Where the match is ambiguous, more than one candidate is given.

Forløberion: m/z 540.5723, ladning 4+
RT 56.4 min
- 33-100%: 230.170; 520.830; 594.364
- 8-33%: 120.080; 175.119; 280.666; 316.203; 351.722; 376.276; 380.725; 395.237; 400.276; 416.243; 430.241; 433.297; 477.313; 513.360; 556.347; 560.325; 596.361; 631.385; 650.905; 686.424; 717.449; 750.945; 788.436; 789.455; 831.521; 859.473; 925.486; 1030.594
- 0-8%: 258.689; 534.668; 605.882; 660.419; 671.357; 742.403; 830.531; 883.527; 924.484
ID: K(tmt)SDVEAIFSK(tmt)YGK(tmt)
Chance of being right: 0.98
Also possible: nothing close
Calculated mass: 2158.2606 Da
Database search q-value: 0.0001
Residues the ladder does not order: K1-D3
What each peak is:
376.276,y1
433.297,y2
596.361,y3
477.313,y4 2+
520.830,y5 2+
594.364,y6 2+
650.905,y7 2+
686.424,y8 2+
750.945,y9 2+
560.325,b3
280.666,b3 2+
788.436,b5
859.473,b6
430.241,b6 2+
120.080,immonium F
230.170,whole tag

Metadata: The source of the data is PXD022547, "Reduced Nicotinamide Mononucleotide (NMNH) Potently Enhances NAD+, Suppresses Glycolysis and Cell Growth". Sampled organism(s): Homo sapiens. Experimental condition: material: cultured cells. Digestion protease: trypsin. The instrument was Orbitrap Fusion Lumos, and the fragmentation method was HCD.